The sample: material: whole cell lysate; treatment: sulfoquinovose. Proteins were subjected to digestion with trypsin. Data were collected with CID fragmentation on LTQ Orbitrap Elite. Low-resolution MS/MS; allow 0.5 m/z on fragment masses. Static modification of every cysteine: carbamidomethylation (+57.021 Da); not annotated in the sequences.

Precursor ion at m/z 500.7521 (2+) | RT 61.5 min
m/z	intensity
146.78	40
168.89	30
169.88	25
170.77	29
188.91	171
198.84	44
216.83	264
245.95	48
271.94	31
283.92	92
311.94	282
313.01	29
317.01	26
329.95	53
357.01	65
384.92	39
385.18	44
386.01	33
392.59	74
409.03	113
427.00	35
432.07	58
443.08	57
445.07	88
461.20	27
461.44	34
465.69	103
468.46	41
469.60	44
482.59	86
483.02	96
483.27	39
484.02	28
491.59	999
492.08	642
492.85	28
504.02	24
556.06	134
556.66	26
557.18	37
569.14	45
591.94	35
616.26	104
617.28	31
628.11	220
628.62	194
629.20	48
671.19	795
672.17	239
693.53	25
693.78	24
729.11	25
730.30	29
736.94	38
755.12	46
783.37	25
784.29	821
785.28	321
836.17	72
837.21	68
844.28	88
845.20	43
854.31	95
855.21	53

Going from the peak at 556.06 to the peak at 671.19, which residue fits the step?
The spacing comes out at 115.13. That corresponds to aspartate (D), residue mass 115.03.

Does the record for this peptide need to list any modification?
No, none.

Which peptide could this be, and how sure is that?
DTLDFYVK (almost certain, 99%)

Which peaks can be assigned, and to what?
| m/z | ion |
|---|---|
| 409.03 | y3 |
| 556.06 | y4 |
| 671.19 | y5 |
| 784.29 | y6 |
| 392.59 | y6^2 |
| 443.08 | y7^2 |
| 216.83 | b2 |
| 329.95 | b3 |
| 445.07 | b4 |
| 755.12 | b6 |
| 854.31 | b7 |
| 311.94 | b3-H2O |
| 427.00 | b4-H2O |
| 836.17 | b7-H2O |
| 188.91 | a2 |
| 491.59 | precursor-H2O^2 |
| 672.17 | y5 iso1 |
| 785.28 | y6 iso1 |
| 855.21 | b7 iso1 |

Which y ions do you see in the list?
y3, y4, y5, y6 and y7.

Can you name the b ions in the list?
b2, b3, b4, b6 and b7.

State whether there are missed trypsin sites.
None present.

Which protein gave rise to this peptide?
Sugar ABC transporter substrate-binding protein (ELH90_01580, A0A7M3DPD1, Rhizobium leguminosarum), residues 222 to 229 (other genes whose proteins hold it: 20).